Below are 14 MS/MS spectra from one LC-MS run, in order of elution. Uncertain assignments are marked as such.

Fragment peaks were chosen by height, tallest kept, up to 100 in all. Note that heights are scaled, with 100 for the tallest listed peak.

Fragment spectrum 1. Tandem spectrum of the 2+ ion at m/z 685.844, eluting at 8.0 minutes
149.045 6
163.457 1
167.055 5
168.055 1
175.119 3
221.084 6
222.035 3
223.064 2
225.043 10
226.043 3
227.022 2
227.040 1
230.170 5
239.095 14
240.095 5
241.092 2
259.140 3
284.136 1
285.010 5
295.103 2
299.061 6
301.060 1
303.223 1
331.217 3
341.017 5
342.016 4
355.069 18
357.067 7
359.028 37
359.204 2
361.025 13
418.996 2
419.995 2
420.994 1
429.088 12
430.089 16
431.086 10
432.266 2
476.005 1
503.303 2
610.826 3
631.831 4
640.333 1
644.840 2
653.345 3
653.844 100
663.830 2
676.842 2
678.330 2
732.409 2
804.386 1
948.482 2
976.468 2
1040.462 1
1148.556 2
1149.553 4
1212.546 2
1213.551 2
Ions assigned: y1 at 175.119, y10 at 1040.462, b1 at 331.217, b2 at 432.266, b3 at 503.303, b6 at 732.409, b8 at 948.482, y2-NH3 at 259.140, y3-CH4SO at 359.204, y8-CH4SO at 804.386, y10-CH4SO at 976.468, a1 at 303.223, prec-CH4SO++ at 653.844, prec-H2O++ at 676.842, cleaved tag at 230.170
Candidates, best first:
* (tmt)-TTAGTASEM(ox)TR (leaning)

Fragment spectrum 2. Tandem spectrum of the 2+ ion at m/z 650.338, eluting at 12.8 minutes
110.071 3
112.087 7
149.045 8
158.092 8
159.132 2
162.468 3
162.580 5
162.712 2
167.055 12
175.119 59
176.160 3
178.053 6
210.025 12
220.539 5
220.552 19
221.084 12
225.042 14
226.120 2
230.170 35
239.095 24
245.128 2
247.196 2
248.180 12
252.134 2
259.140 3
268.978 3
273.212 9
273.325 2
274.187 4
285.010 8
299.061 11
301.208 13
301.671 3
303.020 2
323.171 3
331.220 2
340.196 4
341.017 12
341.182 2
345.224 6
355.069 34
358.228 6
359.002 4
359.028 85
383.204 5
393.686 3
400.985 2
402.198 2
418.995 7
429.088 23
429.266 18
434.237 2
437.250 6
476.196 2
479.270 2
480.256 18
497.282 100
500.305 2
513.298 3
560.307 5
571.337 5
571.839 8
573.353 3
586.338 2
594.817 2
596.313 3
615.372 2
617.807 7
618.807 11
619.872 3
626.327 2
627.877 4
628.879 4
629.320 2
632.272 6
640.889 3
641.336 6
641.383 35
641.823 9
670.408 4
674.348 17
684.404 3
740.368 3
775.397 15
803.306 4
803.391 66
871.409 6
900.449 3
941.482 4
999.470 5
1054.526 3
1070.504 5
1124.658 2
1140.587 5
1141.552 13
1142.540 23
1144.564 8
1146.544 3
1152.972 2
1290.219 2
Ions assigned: y1 at 175.119, y5 at 497.282, y6 at 626.327, y7 at 740.368, y8 at 871.409, y9 at 999.470, b1 at 301.208, b2 at 429.266, b3 at 560.307, b4 at 674.348, b5 at 803.391, b6 at 900.449, b8 at 1054.526, y1-NH3 at 158.092, y4-NH3 at 383.204, y5-NH3 at 480.256, a1 at 273.212, a5 at 775.397, prec-H2O++ at 641.336, prec-NH3++ at 641.823, int. PGA at 226.120, int. PPG at 252.134, int. PPGA at 323.171, imm(R-NH3) at 112.087, cleaved tag at 230.170
Candidates, best first:
* (tmt)-AQMNEPPGAR (confident)
Elemental formula: C51[13C]4H91N16[15N]O17S | Calculated monoisotopic mass: 1298.6604 Da | Bond coverage: 8 of 9 | Peptide ends: one end was not made by the enzyme | Residues whose order the peaks leave open: P7-G8

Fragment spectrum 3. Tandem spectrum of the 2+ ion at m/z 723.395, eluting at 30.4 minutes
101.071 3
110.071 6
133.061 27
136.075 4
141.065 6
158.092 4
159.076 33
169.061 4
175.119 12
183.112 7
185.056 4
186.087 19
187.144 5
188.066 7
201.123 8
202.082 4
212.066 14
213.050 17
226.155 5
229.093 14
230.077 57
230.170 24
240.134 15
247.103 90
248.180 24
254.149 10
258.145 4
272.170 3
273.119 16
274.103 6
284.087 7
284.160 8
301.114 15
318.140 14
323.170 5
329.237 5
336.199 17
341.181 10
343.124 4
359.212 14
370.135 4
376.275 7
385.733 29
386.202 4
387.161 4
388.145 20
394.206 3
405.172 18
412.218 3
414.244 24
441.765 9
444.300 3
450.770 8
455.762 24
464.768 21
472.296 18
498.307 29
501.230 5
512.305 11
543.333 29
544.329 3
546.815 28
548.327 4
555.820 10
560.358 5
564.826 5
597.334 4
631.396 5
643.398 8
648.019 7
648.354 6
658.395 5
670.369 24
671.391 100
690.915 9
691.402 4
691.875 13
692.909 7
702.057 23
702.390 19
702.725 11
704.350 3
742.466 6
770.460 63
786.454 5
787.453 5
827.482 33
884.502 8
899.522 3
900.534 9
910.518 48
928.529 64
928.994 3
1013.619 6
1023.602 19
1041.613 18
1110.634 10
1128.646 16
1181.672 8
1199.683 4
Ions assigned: y1 at 133.061, y2 at 247.103, y3 at 318.140, y4 at 405.172, b1 at 359.212, b2 at 472.296, b3 at 543.333, b4 at 671.391, b5 at 770.460, b6 at 827.482, b7 at 928.529, b8 at 1041.613, b9 at 1128.646, b10 at 1199.683, y2-H2O at 229.093, y2-NH3 at 230.077, y3-NH3 at 301.114, y4-H2O at 387.161, y4-NH3 at 388.145, y5-NH3 at 501.230, b7-H2O at 910.518, b8-H2O at 1023.602, b9-H2O at 1110.634, b10-H2O at 1181.672, a2 at 444.300, a4 at 643.398, a5 at 742.466, a7 at 900.534, a8 at 1013.619, int. GT-H2O at 141.065, int. AN-CO at 158.092, int. GT at 159.076, int. IS-H2O at 183.112, int. AN at 186.087, int. IS at 201.123, int. VGT-H2O at 240.134, int. VGT at 258.145, int. SAN at 273.119, int. QVGT at 386.202, imm(Q) at 101.071, cleaved tag at 230.170
Candidates, best first:
* (tmt)-EIAQVGTISANN (confident)
Elemental formula: C58[13C]4H105N16[15N]O22 | Calculated monoisotopic mass: 1444.7725 Da | Bond coverage: 11 of 11 | Peptide ends: one end was not made by the enzyme | Residues whose order the peaks leave open: none

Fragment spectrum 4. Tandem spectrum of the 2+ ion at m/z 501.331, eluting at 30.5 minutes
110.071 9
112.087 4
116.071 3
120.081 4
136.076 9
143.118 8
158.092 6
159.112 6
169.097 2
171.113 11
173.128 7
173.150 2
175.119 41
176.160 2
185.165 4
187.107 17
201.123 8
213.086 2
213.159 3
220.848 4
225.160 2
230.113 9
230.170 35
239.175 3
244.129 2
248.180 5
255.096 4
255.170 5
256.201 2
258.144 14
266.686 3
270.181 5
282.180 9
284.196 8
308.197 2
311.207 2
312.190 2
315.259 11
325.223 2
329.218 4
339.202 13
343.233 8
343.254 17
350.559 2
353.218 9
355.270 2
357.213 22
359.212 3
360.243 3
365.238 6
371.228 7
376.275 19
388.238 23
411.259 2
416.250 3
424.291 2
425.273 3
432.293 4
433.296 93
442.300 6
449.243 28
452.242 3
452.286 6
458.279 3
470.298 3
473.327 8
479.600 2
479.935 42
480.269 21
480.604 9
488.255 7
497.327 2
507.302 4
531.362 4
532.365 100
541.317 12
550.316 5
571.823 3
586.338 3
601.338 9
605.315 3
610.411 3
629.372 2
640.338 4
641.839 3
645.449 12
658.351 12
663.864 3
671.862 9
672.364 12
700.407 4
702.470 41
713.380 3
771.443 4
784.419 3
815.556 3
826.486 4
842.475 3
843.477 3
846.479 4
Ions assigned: y1 at 376.275, y2 at 433.296, y3 at 532.365, y4 at 645.449, y5 at 702.470, y6 at 815.556, b2 at 187.107, b4 at 357.213, b5 at 470.298, b2-H2O at 169.097, b3-H2O at 282.180, b4-H2O at 339.202, b5-H2O at 452.286, a2 at 159.112, a4 at 329.218, a5 at 442.300, int. SIG at 258.144, int. GIV at 270.181, int. IGI at 284.196, int. SIGI at 371.228, cleaved tag at 230.170
Candidates, best first:
* VSIGIVGK(tmt) (confident)
Elemental formula: C43[13C]4H85N10[15N]O12 | Calculated monoisotopic mass: 1000.6484 Da | Bond coverage: 6 of 7 | Residues whose order the peaks leave open: V1-S2

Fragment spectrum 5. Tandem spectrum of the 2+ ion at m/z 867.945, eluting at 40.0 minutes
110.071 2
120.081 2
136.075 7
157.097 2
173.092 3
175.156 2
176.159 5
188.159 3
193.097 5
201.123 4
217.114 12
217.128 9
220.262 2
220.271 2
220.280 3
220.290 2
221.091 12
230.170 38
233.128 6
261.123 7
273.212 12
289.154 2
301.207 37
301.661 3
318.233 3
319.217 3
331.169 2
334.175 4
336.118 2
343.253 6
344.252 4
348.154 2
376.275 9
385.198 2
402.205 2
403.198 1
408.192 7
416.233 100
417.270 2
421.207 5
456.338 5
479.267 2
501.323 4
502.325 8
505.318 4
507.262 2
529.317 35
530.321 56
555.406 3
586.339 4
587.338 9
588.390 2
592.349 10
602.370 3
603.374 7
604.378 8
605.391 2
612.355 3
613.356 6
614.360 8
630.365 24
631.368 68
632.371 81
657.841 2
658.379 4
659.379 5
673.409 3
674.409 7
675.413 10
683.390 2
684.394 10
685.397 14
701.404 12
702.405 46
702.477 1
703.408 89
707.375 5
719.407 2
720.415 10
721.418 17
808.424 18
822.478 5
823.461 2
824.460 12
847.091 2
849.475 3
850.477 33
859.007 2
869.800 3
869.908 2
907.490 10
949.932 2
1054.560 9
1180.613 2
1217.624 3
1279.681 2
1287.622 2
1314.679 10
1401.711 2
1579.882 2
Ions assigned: y1 at 376.275, y2 at 505.318, y3 at 592.349, y4 at 707.375, y5 at 808.424, y6 at 907.490, y7 at 1054.560, y8 at 1217.624, y9 at 1314.679, y9++ at 657.841, y10 at 1401.711, b2 at 221.091, b3 at 334.175, b4 at 421.207, b4-H2O at 403.198, a2 at 193.097, imm(F) at 120.081, imm(Y) at 136.075, cleaved tag at 230.170
Candidates, best first:
* GYLSPYFVTDSEK(tmt) (fairly confident)
Elemental formula: C78[13C]4H120N15[15N]O25 | Calculated monoisotopic mass: 1733.8715 Da | Bond coverage: 11 of 12 | Residues whose order the peaks leave open: G1-Y2

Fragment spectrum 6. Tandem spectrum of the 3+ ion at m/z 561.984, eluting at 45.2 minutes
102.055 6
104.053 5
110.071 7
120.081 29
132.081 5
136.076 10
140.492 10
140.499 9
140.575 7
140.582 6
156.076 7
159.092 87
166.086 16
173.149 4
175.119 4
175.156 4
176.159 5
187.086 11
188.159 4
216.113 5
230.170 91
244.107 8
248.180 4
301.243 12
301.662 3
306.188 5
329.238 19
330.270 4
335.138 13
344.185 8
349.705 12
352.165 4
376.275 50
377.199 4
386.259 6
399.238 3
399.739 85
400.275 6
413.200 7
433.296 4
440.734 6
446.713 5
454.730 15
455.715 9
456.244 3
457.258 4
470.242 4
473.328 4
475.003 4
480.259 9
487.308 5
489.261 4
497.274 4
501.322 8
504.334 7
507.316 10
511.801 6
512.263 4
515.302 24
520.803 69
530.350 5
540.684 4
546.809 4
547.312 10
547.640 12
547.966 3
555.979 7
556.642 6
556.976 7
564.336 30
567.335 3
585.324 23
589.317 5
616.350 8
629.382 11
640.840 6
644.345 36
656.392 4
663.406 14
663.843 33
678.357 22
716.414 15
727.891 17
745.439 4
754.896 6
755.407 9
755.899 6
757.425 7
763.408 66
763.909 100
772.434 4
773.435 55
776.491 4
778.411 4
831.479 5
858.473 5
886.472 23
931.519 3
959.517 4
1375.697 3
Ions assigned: y1 at 376.275, y2 at 507.316, y3 at 564.336, y4 at 663.406, y5 at 776.491, y7++ at 520.803, y8++ at 585.324, y10++ at 678.357, b1 at 329.238, b2 at 386.259, b3 at 515.302, b4 at 644.345, b5 at 757.425, y3-NH3 at 547.312, y7-H2O++ at 511.801, y9-H2O++ at 640.840, a1 at 301.243, a3 at 487.308, a4 at 616.350, prec-H2O+++ at 555.979, imm(E) at 102.055, imm(M) at 104.053, cleaved tag at 230.170
Candidates, best first:
* (tmt)-VGEEIEIVGMK(tmt) plus a sodium ion in place of a proton (+21.982 Da), site not determined (fairly confident)

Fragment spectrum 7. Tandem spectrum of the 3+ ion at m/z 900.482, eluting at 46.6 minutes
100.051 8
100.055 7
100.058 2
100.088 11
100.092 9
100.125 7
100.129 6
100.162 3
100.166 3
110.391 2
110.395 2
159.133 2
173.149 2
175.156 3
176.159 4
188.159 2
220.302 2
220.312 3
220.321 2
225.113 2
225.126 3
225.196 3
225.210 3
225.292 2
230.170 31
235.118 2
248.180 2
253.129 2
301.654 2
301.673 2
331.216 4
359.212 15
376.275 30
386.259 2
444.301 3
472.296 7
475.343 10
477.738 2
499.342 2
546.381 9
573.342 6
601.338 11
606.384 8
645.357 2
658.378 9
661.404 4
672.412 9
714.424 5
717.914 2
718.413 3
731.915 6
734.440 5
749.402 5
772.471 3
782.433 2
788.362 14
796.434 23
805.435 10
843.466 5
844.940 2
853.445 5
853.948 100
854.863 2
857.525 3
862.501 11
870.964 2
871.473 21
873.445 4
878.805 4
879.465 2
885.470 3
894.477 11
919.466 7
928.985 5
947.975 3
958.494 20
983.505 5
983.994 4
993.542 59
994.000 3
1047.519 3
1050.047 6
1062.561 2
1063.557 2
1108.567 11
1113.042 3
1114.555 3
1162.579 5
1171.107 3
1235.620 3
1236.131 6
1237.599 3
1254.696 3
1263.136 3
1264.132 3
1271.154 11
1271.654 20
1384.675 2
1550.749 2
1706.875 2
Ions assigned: y1 at 376.275, y2 at 475.343, y3 at 606.384, y4 at 734.440, y6 at 862.501, y7 at 993.542, y8 at 1108.567, y9 at 1237.599, y10 at 1384.675, y11++ at 871.473, y12++ at 928.985, y14++ at 1050.047, y16++ at 1171.107, b1 at 359.212, b2 at 472.296, b3 at 601.338, b4 at 714.424, b5 at 843.466, b6 at 958.494, b7++ at 658.378, b8++ at 731.915, b9++ at 796.434, b10 at 1706.875, b10++ at 853.948, b11++ at 919.466, b12++ at 947.975, b13++ at 983.505, b14++ at 1047.519, b15++ at 1113.042, b16++ at 1162.579, b10-H2O++ at 844.940, a1 at 331.216, a2 at 444.301, a3 at 573.342, prec-H2O+++ at 894.477, int. EDK(tmt)F at 749.402, cleaved tag at 230.170
Candidates, best first:
* (tmt)-EIELEDK(tmt)FEN(deam)MGAQMVK(tmt) (confident)
Elemental formula: C110[13C]12H198N23[15N]3O37S2 | Calculated monoisotopic mass: 2698.4166 Da | Bond coverage: 16 of 16 | Residues whose order the peaks leave open: none

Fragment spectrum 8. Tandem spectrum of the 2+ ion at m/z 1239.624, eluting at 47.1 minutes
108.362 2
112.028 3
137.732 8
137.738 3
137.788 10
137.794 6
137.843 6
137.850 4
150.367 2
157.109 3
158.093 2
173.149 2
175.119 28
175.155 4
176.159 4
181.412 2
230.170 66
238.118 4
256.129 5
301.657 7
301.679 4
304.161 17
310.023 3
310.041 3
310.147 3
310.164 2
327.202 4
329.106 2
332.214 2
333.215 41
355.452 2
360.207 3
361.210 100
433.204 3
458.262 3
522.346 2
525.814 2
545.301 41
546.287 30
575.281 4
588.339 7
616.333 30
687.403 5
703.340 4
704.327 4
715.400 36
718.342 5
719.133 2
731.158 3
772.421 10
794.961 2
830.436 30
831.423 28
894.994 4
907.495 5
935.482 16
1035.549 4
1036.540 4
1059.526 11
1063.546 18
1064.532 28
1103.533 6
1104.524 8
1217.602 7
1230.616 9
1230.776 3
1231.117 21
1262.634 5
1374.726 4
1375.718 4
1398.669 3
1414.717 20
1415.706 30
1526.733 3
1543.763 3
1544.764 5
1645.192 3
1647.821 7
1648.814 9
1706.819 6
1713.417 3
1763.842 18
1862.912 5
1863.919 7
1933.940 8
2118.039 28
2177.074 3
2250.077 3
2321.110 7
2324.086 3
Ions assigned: y1 at 175.119, y2 at 304.161, y3 at 433.204, y4 at 546.287, y6 at 718.342, y7 at 831.423, y10 at 1104.524, y11 at 1217.602, y13 at 1415.706, y14 at 1543.763, y15 at 1706.819, y16 at 1763.842, y17 at 1862.912, y18 at 1933.940, y20 at 2118.039, y20++ at 1059.526, b1 at 361.210, b2 at 458.262, b3 at 545.301, b4 at 616.333, b5 at 715.400, b6 at 772.421, b7 at 935.482, b8 at 1063.546, b11 at 1374.726, b14 at 1647.821, y1-H2O at 157.109, y1-NH3 at 158.093, y13-NH3 at 1398.669, y14-NH3 at 1526.733, b12-NH3 at 1414.717, a1 at 333.215, a4 at 588.339, a5 at 687.403, a7 at 907.495, a8 at 1035.549, prec-H2O++ at 1230.616, prec-NH3++ at 1231.117, int. PSA-H2O at 238.118, int. PSA at 256.129, int. PSAVGY at 575.281, cleaved tag at 230.170, b11 isotope at 1375.718, y14 isotope at 1544.764, b14 isotope at 1648.814, y17 isotope at 1863.919
Candidates, best first:
* (tmt)-MPSAVGYQPTLGTDLGDLQ(deam)ER (confident)
Elemental formula: C104[13C]4H173N26[15N]O37S | Calculated monoisotopic mass: 2477.2311 Da | Bond coverage: 16 of 20 | Residues whose order the peaks leave open: P9-T10, G12-D14, G16-D17

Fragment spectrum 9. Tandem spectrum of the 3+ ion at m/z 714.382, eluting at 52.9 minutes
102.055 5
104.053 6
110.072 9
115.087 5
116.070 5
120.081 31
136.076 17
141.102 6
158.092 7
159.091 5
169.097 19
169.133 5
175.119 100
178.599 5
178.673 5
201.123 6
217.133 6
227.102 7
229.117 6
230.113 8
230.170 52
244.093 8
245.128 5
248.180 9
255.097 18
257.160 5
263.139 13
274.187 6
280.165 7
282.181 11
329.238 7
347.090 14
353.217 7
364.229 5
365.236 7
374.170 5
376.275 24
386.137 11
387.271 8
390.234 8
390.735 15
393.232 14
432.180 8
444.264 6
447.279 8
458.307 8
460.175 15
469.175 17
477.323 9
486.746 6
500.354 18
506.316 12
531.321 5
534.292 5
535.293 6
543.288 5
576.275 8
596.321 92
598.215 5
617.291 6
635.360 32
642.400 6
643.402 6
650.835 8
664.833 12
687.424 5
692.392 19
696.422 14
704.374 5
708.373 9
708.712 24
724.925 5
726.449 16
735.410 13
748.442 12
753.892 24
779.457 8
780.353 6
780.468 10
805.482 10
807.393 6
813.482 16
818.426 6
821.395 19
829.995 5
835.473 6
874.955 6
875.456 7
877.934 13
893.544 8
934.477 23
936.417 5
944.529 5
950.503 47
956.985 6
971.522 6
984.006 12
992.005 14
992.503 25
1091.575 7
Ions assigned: no assignments
Candidates, best first: unassigned

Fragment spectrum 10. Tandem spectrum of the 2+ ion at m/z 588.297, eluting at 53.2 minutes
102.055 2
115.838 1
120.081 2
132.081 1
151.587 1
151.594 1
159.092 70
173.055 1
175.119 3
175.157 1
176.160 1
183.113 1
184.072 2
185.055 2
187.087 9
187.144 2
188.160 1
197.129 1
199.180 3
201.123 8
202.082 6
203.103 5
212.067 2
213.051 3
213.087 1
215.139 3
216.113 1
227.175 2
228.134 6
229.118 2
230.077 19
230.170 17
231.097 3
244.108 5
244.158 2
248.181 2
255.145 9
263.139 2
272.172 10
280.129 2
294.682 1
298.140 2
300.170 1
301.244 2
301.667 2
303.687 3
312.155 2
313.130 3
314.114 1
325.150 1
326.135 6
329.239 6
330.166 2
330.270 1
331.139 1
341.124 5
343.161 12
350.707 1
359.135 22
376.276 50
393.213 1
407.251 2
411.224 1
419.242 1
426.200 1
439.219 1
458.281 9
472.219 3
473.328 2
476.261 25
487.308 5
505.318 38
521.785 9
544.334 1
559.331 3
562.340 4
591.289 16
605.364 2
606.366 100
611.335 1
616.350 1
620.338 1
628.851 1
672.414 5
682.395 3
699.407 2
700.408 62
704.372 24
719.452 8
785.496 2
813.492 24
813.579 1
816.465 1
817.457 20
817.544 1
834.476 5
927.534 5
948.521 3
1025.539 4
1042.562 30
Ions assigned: y1 at 175.119, y2 at 272.172, y3 at 419.242, y4 at 476.261, y5 at 591.289, y6 at 704.372, y7 at 817.457, b2 at 173.055, b3 at 359.135, b4 at 472.219, y2-NH3 at 255.145, b3-H2O at 341.124, a3 at 331.139, imm(F) at 120.081, imm(W) at 159.092
Candidates, best first:
* DGWLLDGFPR (confident)
Elemental formula: C55H78N14O15 | Calculated monoisotopic mass: 1174.5771 Da | Bond coverage: 8 of 9 | Residues whose order the peaks leave open: D1-G2

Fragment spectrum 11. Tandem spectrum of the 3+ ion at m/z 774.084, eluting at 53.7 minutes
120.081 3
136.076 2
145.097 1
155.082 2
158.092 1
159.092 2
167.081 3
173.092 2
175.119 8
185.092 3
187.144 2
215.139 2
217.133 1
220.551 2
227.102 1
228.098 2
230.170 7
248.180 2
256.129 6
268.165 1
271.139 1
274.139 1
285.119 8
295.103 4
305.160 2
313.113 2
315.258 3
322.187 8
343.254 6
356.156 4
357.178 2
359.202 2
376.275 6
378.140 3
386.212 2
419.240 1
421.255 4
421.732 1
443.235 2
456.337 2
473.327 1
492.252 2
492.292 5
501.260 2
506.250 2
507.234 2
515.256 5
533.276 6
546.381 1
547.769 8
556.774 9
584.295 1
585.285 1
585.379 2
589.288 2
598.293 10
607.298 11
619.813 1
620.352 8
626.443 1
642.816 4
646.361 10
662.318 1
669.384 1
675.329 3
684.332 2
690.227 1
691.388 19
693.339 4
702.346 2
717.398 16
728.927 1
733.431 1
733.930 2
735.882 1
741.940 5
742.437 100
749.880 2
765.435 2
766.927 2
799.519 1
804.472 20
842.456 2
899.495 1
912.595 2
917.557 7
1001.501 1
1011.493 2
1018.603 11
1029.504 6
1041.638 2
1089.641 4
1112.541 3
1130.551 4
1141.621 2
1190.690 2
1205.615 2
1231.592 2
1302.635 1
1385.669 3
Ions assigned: y1 at 175.119, y2 at 322.187, y3 at 421.255, y4 at 492.292, y5 at 620.352, y6 at 691.388, y7 at 804.472, y8 at 917.557, y9 at 1018.603, y10 at 1089.641, y11 at 1190.690, b3 at 533.276, b4 at 646.361, b5 at 717.398, b9 at 1029.504, b10 at 1130.551, b11 at 1231.592, b12 at 1302.635, y1-NH3 at 158.092, y2-NH3 at 305.160, b9-H2O at 1011.493, b10-H2O at 1112.541, b13-H2O at 1385.669, int. TTA-H2O at 256.129, int. AQA at 271.139, int. TTA at 274.139, int. GDGT(-h2o) at 313.113, int. DIAG at 357.178, imm(F) at 120.081, cleaved tag at 230.170
Candidates, best first:
* (tmt)-TSDIAGDGT(-h2o)TTATILAQAVFR (tentative)
* (tmt)-TSDIAGD(-h2o)GTTTATILAQAVFR (tentative)
The peaks do not settle the modification site.

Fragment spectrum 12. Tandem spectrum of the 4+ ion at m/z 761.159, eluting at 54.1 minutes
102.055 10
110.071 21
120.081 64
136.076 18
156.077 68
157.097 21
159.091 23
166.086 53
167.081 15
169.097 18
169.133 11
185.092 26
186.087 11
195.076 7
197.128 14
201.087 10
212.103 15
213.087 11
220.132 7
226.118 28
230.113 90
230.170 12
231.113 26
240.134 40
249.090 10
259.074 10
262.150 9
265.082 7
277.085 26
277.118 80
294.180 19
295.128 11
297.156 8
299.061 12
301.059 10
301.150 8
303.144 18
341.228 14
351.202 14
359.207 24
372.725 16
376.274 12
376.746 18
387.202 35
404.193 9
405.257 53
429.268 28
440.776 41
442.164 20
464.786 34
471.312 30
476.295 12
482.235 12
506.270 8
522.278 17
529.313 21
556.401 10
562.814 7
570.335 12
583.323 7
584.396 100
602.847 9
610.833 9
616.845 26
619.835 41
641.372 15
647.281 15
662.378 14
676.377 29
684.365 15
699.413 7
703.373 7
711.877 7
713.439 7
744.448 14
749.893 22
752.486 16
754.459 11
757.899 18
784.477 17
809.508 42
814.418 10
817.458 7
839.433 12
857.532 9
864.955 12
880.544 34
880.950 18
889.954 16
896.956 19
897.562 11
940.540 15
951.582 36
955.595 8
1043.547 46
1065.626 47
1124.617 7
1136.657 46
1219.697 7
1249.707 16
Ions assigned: y1 at 166.086, y2 at 295.128, y3 at 442.164, y17++ at 896.956, b2 at 471.312, b3 at 584.396, b5 at 752.486, b6 at 809.508, b7 at 880.544, b8 at 951.582, b9 at 1065.626, b11 at 1249.707, y2-H2O at 277.118, y17-CH4SO++ at 864.955, a3 at 556.401, int. PAG at 226.118, int. PPV at 294.180, int. PAGA at 297.156, int. PPVG at 351.202, int. PAGAAN at 482.235, imm(E) at 102.055, imm(H) at 110.071, imm(F) at 120.081, cleaved tag at 230.170
Candidates, best first:
* (tmt)-LQIPAGAANPSPPVGPALGQHGLNIM(ox)EF (fairly confident)
Elemental formula: C134[13C]4H218N35[15N]O39S | Calculated monoisotopic mass: 3040.6007 Da | Bond coverage: 11 of 27 | Peptide ends: one end was not made by the enzyme | Residues whose order the peaks leave open: L1-Q2, P4-A5, P10-S11, P12-I25

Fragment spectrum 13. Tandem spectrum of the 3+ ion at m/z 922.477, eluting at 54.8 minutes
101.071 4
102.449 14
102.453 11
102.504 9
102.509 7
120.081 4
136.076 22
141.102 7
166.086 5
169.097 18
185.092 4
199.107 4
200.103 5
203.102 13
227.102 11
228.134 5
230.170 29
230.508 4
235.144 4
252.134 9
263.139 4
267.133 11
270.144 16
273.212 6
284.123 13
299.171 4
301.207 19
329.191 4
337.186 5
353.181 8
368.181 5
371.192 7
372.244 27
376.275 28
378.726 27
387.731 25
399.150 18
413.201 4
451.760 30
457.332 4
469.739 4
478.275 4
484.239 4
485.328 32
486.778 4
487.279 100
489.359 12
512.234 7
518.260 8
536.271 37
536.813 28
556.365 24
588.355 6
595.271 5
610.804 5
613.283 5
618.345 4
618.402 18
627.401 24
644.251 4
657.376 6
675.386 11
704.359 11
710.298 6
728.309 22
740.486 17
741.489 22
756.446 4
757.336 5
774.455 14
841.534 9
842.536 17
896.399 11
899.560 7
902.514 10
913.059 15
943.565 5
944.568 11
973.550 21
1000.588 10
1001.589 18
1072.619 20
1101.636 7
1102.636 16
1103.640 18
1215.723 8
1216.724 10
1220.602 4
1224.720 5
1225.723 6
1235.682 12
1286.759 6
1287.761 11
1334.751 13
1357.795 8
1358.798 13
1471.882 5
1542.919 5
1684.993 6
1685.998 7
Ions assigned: y1 at 166.086, y2 at 267.133, y3 at 368.181, y5 at 536.271, y7 at 704.359, b4 at 588.355, b5 at 675.386, b6 at 774.455, b7 at 902.514, b8 at 973.550, b9 at 1072.619, b10 at 1235.682, b11 at 1334.751, y5-H2O at 518.260, b5-H2O at 657.376, b6-H2O at 756.446, imm(Q) at 101.071, imm(F) at 120.081, imm(Y) at 136.076, cleaved tag at 230.170
Candidates, best first:
* (tmt)-GSITSVQAVYVPADDLTDPAPATTF (confident)
Elemental formula: C121[13C]4H194N27[15N]O42 | Calculated monoisotopic mass: 2764.4010 Da | Bond coverage: 13 of 24 | Peptide ends: one end was not made by the enzyme | Residues whose order the peaks leave open: G1-T4, P12-D18, P19-A20, P21-A22

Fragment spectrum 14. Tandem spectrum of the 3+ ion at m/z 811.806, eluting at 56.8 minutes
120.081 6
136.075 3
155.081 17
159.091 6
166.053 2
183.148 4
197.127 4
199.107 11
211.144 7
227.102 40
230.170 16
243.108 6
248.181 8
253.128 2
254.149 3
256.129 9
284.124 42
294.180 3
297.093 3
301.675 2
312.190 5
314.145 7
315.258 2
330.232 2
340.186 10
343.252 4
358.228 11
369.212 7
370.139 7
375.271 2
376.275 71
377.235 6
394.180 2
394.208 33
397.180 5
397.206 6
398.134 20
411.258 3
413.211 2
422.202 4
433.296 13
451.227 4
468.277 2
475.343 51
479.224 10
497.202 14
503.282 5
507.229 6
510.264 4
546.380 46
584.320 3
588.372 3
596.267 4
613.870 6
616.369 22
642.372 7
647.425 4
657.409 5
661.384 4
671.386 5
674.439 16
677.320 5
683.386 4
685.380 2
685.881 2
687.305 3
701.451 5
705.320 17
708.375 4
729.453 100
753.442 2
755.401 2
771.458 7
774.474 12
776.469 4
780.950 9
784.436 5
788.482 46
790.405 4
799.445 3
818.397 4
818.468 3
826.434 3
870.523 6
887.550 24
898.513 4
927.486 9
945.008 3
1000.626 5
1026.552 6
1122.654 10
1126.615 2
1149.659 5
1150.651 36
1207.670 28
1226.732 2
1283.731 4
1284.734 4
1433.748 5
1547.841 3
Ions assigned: y1 at 376.275, y2 at 475.343, y3 at 546.380, y4 at 674.439, y5 at 788.482, y6 at 887.550, y7 at 1000.626, y9 at 1226.732, y9++ at 613.870, y10++ at 642.372, b1 at 343.252, b2 at 503.282, b3 at 616.369, b4 at 729.453, b9 at 1150.651, b10 at 1207.670, b12 at 1433.748, y4-NH3 at 657.409, y5-NH3 at 771.458, y6-NH3 at 870.523, a1 at 315.258, a3 at 588.372, a9 at 1122.654, int. PG at 155.081, int. IP-CO at 183.148, int. PE-CO at 199.107, int. IP at 211.144, int. PE at 227.102, int. NQ at 243.108, int. GPE at 284.124, int. NQA at 314.145, int. PEI at 340.186, int. IGPE at 397.206, int. VNQA at 413.211, int. PGD(-h2o)GI at 422.202, int. PGD(-h2o)GIG at 479.224, cleaved tag at 230.170
Candidates, best first:
* (tmt)-LC(cam)LIPGD(-h2o)GIGPEIVNQAVK(tmt) (leaning)

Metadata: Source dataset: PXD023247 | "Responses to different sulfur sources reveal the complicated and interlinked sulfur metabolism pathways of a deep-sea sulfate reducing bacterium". Origin (species): Oceanidesulfovibrio marinus. Sample conditions: run type: fraction series; strain: CS1; material: cells. The proteins underwent trypsin digestion. MS instrument: Q Exactive Plus | fragmentation: HCD.